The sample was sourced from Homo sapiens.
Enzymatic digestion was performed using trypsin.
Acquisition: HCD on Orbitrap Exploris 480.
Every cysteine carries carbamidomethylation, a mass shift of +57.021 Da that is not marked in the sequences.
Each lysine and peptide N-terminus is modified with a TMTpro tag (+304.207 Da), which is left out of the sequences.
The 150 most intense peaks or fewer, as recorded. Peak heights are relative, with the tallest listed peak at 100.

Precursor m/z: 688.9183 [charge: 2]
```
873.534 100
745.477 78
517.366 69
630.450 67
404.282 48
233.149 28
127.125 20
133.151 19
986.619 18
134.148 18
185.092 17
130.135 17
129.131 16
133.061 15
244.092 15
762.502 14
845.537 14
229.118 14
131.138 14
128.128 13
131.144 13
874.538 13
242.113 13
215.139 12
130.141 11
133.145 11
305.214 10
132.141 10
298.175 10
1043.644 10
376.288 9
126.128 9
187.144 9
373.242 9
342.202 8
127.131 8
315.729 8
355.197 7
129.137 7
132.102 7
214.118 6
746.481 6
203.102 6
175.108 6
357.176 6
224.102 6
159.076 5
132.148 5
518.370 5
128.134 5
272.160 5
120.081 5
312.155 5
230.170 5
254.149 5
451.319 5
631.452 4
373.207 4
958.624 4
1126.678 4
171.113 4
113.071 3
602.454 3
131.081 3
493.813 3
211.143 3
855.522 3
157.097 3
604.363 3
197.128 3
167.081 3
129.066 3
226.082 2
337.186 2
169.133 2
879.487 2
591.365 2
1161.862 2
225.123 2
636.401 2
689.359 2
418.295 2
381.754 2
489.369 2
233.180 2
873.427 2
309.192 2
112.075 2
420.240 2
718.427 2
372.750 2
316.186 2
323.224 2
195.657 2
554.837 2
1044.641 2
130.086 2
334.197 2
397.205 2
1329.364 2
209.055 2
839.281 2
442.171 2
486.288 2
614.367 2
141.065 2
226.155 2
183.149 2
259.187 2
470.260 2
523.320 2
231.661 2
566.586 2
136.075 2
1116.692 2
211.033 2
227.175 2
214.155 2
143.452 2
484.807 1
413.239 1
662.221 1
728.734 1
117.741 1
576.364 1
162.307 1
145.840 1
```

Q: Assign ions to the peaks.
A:
ion	m/z
b5	873.534
b4	745.477
b2	517.366
b3	630.450
b1	404.282
y2	233.149
reporter	127.125
reporter	133.151
b6	986.619
reporter	134.148
int. TT-H2O	185.092
reporter	130.135
reporter	129.131
int. DQ	244.092
a5	845.537
int. LD	229.118
reporter	131.138
reporter	128.128
reporter	131.144
b5 isotope	874.538
y2-H2O	215.139
reporter	130.141
reporter	133.145
intact tag	305.214
reporter	132.141
b7	1043.644
a1	376.288
reporter	126.128
int. LLD	342.202
reporter	127.131
reporter	129.137
b4 isotope	746.481
int. TT	203.102
int. TT-CO	175.108
int. LDQ	357.176
int. GT	159.076
reporter	132.148
b2 isotope	518.370
reporter	128.134
int. LGT	272.160
int. LGT-H2O	254.149
b3 isotope	631.452
y4-H2O	373.207
a6	958.624
b8-H2O	1126.678
int. LG	171.113
a3	602.454
int. GT-CO	131.081
b5-H2O	855.522
a2	489.369
y3-H2O	316.186
b7 isotope	1044.641
y3	334.197
y5-H2O	486.288
int. GT-H2O	141.065
int. LLDQ	470.260
int. LL	227.175

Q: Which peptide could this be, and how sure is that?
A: VLLDQLGTTI
Est. probability: 0.99

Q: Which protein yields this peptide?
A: Apolipoprotein B-100 (APOB, P04114), residues 2296 to 2305.

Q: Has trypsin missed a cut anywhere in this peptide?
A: Missed sites: 0.

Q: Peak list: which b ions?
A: b1, b2, b3, b4, b5, b6 and b7.